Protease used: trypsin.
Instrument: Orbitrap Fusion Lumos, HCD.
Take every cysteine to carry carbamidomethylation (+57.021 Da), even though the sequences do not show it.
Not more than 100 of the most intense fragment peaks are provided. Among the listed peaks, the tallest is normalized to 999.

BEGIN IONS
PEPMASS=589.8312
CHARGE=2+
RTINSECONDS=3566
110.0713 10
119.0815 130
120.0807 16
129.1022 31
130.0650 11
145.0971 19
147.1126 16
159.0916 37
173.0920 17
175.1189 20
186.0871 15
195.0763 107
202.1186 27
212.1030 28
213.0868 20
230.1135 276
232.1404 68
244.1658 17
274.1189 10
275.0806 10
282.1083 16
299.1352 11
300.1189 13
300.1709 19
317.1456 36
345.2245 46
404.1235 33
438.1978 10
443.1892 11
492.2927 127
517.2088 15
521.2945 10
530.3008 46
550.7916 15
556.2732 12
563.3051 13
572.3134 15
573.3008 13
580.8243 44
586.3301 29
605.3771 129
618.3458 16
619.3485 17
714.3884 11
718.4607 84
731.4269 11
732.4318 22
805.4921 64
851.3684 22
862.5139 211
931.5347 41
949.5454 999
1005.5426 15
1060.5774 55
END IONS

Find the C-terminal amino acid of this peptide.
R (arginine).

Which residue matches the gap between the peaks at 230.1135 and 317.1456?
The separation is 87.0321, consistent with serine (S) at residue mass 87.0320.

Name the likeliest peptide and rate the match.
TQSGSLLFIGR
Confidence in the match: very strong, 99%

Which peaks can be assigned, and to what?
immonium F 120.0807
y1 175.1189
a2 202.1186
b2-H2O 212.1030
b2-NH3 213.0868
b2 230.1135
y2 232.1404
b3-H2O 299.1352
b3-NH3 300.1189
b3 317.1456
y3 345.2245
b5-H2O 443.1892
y4 492.2927
y10-H2O^2 530.3008
b6-H2O 556.2732
parent-H2O^2 580.8243
y5 605.3771
y6 718.4607
y7 805.4921
y8 862.5139
y9-H2O 931.5347
y9 949.5454
y10-NH3 1060.5774

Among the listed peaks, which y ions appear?
y1, y2, y3, y4, y5, y6, y7, y8 and y9.